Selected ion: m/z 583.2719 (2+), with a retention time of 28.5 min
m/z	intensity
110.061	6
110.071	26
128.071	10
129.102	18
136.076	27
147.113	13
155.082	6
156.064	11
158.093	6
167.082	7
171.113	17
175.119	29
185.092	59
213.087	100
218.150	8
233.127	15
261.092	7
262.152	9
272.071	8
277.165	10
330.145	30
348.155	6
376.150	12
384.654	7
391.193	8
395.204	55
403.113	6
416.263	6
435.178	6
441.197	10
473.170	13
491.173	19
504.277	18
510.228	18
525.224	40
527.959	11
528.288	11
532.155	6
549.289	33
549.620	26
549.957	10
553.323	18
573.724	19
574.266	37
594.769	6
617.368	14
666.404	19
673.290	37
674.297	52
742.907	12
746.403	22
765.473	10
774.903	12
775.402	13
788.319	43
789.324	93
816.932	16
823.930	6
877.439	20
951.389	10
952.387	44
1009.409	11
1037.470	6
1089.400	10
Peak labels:
- 175.119: y1
- 262.152: y2
- 391.193: y3
- 504.277: y4
- 617.368: y5
- 746.403: y6
- 877.439: y7
- 1037.470: y8
- 158.093: y1-NH3
- 510.228: y8-H2O²⁺
- 272.071: b2-NH3
- 403.113: b3-NH3
- 532.155: b4-NH3
- 574.266: prec-H2O²⁺
Proposed sequence: QC(+57.02)MEIIESR [99%]
Elemental formula: C46H80N14O17S2
Bond coverage: 8 of 8
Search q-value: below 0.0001
Order taken from the database: none
Another precursor seems to contribute: TPGAM(+15.99)EHELVLHQLR, 3+, precursor 582.97. Ions: y3 416.263, y4 553.323, y5 666.404, y6 765.473

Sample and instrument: Species sampled: Mus musculus. Protease for the digest: trypsin. For these measurements the instrument was Orbitrap Exploris 480 and fragmentation was done by HCD.